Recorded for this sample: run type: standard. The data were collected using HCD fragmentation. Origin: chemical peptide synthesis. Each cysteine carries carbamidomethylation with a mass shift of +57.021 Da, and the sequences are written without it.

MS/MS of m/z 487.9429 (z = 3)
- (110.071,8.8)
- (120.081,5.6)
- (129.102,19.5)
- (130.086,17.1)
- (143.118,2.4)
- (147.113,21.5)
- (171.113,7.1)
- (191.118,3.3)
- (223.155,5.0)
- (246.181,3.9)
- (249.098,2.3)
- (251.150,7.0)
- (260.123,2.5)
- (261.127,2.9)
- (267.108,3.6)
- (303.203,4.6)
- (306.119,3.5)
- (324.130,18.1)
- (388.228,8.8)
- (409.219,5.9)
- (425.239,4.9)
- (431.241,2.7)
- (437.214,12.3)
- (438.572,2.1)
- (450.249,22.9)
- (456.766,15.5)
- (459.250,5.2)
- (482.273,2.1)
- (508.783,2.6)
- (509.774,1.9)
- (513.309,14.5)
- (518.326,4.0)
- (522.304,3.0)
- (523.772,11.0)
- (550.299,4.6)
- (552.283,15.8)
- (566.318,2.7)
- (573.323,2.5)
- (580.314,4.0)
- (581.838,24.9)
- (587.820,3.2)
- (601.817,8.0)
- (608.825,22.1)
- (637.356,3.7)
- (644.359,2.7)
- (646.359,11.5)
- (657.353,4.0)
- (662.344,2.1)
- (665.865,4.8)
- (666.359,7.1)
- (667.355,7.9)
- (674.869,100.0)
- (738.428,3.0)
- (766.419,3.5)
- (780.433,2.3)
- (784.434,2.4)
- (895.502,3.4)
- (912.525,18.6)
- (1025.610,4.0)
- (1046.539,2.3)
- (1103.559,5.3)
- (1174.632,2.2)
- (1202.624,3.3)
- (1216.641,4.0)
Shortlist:
1. IGEHLPRENLGVK	0.99
Mods: none | Molecular formula: C64H108N20O19 | Calculated mass: 1460.8100 Da | Error: -2.1 ppm | Matched intensity: 82% | Cleavages seen: 9 of 12 | Precursor neutral mass: 1460.807 Da | Residues the ladder does not order: P6-N9
Peaks accounted for: 110.071 [immonium H], 129.102 [y1-18], 130.086 [y1-17], 143.118 [a2], 147.113 [y1], 171.113 [b2], 223.155 [HL-28 internal], 246.181 [y2], 249.098 [EH-18 internal], 251.150 [HL internal], 267.108 [EH internal], 303.203 [y3], 306.119 [GEH-18 internal], 324.130 [GEH internal], 388.228 [y10^3+], 409.219 [a4], 431.241 [y11^3+], 437.214 [b4], 450.249 [y12^3+], 456.766 [y8^2+], 482.273 [prec-17^3+], 513.309 [y9^2+], 522.304 [a5], 523.772 [b9^2+], 550.299 [b5], 573.323 [y10-17^2+], 580.314 [b10^2+], 581.838 [y10^2+], 608.825 [b11^2+], 637.356 [y11-18^2+], 646.359 [y11^2+], 665.865 [y12-18^2+], 666.359 [y12-17^2+], 667.355 [PRENLG internal], 674.869 [y12^2+], 895.502 [y8-17], 912.525 [y8], 1025.610 [y9], 1046.539 [b9], 1216.641 [b11]